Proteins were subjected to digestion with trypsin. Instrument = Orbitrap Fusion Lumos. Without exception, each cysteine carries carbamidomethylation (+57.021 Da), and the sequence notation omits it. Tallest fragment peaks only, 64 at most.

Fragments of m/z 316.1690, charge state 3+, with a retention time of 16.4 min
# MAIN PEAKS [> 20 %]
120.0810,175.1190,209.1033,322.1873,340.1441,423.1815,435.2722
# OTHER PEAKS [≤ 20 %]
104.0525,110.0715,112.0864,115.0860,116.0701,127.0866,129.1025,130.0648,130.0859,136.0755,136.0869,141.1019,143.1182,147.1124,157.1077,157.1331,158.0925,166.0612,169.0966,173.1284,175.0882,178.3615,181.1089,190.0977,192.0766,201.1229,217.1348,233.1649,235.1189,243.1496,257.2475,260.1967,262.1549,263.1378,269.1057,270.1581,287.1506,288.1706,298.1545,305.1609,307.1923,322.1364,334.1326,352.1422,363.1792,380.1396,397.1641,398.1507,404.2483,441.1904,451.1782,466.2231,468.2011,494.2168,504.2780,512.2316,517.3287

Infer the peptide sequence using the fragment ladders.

Precursor m/z 316.1690 at 3+ works out to 945.485 Da neutral mass.

y ladder (C-terminus first), start = water + proton (19.018):
y1 175.1190: +156.1012 = R
y2 322.1873: +147.0683 = F
y3 435.2722: +113.0849 = L/I
Going from the last y ion to the whole peptide (MH+): 511.22 = residues not identified by this step

b ladder as read from the N-terminus, with a proton (1.007) as the base:
b2 209.1033: +208.0960 = a gap consistent with A + H
b3 340.1441: +131.0408 = M
b4 441.1904: +101.0463 = T
b5 512.2316: +71.0412 = A
Subtracting water and the last b ion from MH+: 416.25 = residues not identified by this step

Together the steps give (208.0960 Da)MTALFR, with each open stretch written as its mass. L is written for L/I.

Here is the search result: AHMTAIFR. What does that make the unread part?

208.0960 Da is AH, whose residues add up to 208.096.
Calculated mass 945.485 Da; observed 945.485 Da.

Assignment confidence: 99%
Identified fragments:
104.0525 → imm. M
110.0715 → imm. H
112.0864 → imm. R-NH3
120.0810 → imm. F
157.1077 → y1-H2O
158.0925 → y1-NH3
175.1190 → y1
181.1089 → a2
209.1033 → b2
269.1057 → int HM
305.1609 → y2-NH3
322.1364 → b3-H2O
322.1873 → y2
340.1441 → b3
423.1815 → b4-H2O
435.2722 → y3
441.1904 → b4
494.2168 → b5-H2O
512.2316 → b5